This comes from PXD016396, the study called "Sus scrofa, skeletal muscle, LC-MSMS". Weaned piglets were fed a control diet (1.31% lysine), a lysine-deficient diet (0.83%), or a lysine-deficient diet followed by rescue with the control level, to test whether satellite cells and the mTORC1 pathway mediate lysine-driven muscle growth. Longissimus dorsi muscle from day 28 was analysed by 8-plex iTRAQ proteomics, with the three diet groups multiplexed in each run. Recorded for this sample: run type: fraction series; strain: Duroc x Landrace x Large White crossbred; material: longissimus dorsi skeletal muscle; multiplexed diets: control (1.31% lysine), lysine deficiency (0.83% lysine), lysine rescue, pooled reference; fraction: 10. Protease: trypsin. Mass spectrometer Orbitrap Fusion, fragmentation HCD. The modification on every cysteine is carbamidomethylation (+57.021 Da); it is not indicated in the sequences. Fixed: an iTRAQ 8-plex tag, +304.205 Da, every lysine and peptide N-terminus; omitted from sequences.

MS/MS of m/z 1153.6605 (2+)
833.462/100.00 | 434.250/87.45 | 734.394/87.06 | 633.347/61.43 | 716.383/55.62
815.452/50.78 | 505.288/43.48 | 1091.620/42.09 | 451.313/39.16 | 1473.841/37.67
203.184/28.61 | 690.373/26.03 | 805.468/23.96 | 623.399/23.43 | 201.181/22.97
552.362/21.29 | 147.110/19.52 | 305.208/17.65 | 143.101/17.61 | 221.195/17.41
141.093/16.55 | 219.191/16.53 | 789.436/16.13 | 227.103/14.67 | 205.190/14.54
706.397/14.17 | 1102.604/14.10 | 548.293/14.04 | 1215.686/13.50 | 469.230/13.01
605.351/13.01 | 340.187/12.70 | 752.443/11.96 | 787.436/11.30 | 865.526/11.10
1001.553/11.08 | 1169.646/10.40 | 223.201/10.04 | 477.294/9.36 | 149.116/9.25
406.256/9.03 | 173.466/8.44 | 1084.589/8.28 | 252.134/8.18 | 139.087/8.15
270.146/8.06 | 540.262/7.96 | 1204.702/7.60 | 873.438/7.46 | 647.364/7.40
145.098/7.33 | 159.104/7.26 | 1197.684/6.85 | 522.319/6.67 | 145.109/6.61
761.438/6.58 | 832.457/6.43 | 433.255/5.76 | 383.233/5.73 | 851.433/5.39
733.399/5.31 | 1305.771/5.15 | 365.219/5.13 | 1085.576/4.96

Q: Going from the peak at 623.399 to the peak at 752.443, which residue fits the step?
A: The gap amounts to 129.044; the matching residue is glutamate (E) at residue mass 129.043.

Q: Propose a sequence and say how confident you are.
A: EAQTVPATLPELEATK, 99%

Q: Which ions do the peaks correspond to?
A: 227.103 internal PE; 340.187 internal LPE; 406.256 a1; 434.250 b1; 451.313 y1; 469.230 internal PELE; 477.294 a2; 505.288 b2; 540.262 internal PELEA; 552.362 y2; 605.351 a3; 623.399 y3; 633.347 b3; 706.397 a4; 716.383 b4-H2O; 734.394 b4; 752.443 y4; 805.468 a5; 815.452 b5-H2O; 833.462 b5; 865.526 y5; 1001.553 b7; 1084.589 b8-H2O; 1085.576 b8-NH3; 1091.620 y7; 1102.604 b8; 1197.684 b9-H2O; 1204.702 y8; 1215.686 b9; 1473.841 y11